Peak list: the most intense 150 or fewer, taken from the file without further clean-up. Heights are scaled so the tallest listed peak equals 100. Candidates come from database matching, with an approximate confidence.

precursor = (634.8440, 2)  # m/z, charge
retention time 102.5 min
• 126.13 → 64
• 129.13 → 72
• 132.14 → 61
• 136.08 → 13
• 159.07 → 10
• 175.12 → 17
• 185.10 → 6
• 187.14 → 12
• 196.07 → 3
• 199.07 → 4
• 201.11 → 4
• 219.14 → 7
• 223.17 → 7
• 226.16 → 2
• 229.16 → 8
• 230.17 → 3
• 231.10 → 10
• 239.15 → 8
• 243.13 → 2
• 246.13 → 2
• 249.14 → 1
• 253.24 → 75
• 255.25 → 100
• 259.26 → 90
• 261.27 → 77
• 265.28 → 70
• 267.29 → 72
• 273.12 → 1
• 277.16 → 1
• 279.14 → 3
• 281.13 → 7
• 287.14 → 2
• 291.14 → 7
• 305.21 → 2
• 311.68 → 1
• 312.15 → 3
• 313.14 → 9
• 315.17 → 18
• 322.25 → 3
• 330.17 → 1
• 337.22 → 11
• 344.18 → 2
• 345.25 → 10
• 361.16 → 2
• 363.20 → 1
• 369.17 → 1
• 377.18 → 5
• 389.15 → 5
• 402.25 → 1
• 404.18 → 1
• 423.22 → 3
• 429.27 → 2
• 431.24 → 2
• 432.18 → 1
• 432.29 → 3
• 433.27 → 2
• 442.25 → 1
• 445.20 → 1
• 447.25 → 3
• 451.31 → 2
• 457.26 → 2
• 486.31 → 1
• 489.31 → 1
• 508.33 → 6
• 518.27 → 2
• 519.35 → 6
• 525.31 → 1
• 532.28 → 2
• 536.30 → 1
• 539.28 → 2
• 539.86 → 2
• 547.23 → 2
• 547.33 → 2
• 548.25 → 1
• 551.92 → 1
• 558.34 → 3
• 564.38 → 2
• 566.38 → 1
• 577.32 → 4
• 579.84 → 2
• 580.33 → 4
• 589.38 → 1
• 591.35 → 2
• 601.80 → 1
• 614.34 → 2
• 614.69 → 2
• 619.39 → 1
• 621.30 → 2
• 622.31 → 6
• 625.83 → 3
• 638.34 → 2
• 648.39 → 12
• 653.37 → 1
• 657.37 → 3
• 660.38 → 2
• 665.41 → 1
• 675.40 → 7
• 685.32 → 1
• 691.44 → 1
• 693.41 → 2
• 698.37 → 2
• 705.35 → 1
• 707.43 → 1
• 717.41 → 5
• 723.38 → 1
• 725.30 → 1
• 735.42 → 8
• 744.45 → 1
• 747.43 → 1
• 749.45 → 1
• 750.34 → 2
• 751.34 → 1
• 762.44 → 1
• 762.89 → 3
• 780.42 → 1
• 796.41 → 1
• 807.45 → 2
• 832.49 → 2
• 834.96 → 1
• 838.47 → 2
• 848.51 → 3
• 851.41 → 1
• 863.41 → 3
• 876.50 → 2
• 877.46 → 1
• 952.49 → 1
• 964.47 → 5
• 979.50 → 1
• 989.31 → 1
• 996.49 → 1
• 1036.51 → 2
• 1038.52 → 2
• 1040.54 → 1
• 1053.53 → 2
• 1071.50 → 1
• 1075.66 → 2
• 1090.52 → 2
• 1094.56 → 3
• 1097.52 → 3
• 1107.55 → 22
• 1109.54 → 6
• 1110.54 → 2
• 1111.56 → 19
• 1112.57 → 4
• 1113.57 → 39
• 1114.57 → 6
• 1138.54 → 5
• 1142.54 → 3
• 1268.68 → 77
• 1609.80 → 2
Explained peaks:
126.13: reporter
129.13: reporter
132.14: reporter
175.12: y1
273.12: y2-NH3
519.35: b2
621.30: y5
625.83: precursor-H2O(2+)
648.39: b3
707.43: a4
717.41: b4-H2O
735.42: b4
750.34: y6
751.34: y6 13C
848.51: b5
863.41: y7
1094.56: b7
1268.68: precursor
Match: [+304.2071]-TLESLMDR
Confidence: probable
Calculated mass: 1267.6767 Da
Error: -2.5 ppm
Intensity explained: 27%
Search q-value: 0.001
Source protein: Small ribosomal subunit protein bS6m (A0A8C2LKA2)
Organism: Cricetulus griseus
Precursor neutral mass: 1267.673 Da
Residues the ladder does not order: M6-D7

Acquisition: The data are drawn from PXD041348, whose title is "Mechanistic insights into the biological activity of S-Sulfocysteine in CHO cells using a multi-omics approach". Sample from Cricetulus griseus. Recorded for this sample: run type: fraction series; strain: CHO-K1 GS; material: cells; extract: tryptic peptides, high pH reversed-phase fraction; fraction: fraction 2. The protease used was trypsin. Data acquired on timsTOF Pro.